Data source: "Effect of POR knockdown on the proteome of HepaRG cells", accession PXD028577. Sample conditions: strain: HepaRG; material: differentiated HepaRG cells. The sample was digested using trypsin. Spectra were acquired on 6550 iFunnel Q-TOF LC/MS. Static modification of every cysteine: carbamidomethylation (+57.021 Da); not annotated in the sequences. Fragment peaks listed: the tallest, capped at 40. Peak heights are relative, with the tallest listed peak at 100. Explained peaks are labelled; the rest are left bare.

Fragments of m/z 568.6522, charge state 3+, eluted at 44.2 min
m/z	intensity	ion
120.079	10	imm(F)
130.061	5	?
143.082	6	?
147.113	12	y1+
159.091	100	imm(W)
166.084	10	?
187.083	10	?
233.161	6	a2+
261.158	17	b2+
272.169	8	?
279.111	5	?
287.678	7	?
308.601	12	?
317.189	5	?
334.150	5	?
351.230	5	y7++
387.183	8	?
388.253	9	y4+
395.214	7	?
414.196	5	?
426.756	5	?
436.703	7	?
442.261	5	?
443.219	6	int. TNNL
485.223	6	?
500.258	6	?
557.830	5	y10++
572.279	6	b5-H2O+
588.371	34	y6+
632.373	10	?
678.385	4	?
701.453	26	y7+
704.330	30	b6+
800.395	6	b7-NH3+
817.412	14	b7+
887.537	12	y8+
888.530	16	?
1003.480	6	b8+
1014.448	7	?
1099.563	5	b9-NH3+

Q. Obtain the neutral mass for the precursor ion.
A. The calculation (m/z − 1.00728) × 3 returns 1702.935 Da.

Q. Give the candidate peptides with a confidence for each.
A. IFNTNNLWISLAAVK
Assignment confidence: 99%

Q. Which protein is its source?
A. UTP--glucose-1-phosphate uridylyltransferase (UGP2, Q16851), residues 326 to 340.